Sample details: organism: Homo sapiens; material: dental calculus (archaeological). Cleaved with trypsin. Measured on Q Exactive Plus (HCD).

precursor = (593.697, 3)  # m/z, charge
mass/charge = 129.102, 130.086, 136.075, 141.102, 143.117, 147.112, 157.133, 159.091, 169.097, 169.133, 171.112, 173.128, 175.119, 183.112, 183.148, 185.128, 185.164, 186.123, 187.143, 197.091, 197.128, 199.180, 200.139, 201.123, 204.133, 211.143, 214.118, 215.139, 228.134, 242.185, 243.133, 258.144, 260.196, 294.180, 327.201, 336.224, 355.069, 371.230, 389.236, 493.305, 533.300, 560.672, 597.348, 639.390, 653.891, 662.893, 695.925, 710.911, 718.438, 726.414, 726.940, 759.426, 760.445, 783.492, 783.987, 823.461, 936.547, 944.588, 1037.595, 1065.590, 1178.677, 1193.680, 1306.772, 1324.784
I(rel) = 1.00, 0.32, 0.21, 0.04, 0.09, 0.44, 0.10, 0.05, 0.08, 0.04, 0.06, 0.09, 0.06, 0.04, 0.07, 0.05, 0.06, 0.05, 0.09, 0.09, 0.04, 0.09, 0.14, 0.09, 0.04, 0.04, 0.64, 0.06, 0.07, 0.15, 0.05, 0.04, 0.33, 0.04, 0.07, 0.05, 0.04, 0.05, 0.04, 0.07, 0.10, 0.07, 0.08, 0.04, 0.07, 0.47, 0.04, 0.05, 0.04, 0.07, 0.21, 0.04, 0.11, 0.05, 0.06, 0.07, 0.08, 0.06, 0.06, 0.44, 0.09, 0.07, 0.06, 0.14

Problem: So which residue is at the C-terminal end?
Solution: The residue is lysine (K).

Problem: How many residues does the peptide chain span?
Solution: Its length is 15 residues.

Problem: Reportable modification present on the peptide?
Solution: Yes, it bears deamidation on Q13.

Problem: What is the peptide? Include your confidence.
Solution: VNIKPLEDRVLIQ[Deamidated]IK
Confidence in the match: 0.99

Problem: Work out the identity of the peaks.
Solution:
| m/z | ion |
|---|---|
| 129.10 | y1-H2O |
| 130.09 | y1-NH3 |
| 147.11 | y1 |
| 183.15 | int(PL-CO) |
| 186.12 | a2 |
| 197.09 | b2-NH3 |
| 200.14 | int(NI-CO) |
| 211.14 | int(PL) |
| 214.12 | b2 |
| 215.14 | int(LE-CO) |
| 228.13 | int(NI) |
| 242.19 | y2-H2O |
| 243.13 | int(LE) |
| 260.20 | y2 |
| 327.20 | b3 |
| 371.23 | y3-H2O |
| 389.24 | y3 |
| 493.31 | y8²⁺ |
| 533.30 | b9²⁺ |
| 560.67 | y14³⁺ |
| 639.39 | b11²⁺ |
| 653.89 | y11-H2O²⁺ |
| 662.89 | y11²⁺ |
| 695.93 | b12²⁺ |
| 718.44 | y12-NH3²⁺ |
| 726.94 | y12²⁺ |
| 760.45 | b13²⁺ |
| 783.49 | y13²⁺ |
| 783.99 | y13²⁺ isotope |
| 1065.59 | b9 |
| 1306.77 | y11-H2O |
| 1324.78 | y11 |